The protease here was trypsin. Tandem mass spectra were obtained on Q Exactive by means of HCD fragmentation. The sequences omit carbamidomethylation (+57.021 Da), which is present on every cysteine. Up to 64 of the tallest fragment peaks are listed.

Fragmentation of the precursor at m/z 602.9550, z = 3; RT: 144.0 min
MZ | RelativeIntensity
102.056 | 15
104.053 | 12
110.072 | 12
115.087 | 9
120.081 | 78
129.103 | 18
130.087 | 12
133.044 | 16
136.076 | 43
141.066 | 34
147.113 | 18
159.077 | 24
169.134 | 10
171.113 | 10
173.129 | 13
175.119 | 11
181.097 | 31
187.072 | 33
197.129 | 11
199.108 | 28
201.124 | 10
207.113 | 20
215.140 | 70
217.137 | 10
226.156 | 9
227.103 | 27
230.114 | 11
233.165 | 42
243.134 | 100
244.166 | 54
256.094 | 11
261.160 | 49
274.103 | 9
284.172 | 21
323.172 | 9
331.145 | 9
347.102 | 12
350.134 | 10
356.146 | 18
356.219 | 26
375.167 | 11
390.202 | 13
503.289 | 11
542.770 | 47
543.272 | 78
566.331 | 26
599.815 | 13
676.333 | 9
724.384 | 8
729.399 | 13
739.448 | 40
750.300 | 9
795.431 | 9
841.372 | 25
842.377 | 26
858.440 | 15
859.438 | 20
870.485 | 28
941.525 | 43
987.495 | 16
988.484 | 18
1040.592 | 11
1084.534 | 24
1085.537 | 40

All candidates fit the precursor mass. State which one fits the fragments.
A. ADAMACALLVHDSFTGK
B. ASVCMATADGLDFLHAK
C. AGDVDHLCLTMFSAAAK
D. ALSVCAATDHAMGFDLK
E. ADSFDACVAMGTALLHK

E

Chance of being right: 99%
Explained peaks:
  104.053 immonium M
  110.072 immonium H
  120.081 immonium F
  129.103 y1-18
  130.087 y1-17
  133.044 immonium C(cam)
  147.113 y1
  159.077 a2
  187.072 b2
  230.114 int GTA
  256.094 b3-18
  274.103 b3
  284.172 y2
  331.145 int ACV
  347.102 int DAC
  350.134 int DSF
  739.448 y7
  870.485 y8
  941.525 y9
  1040.592 y10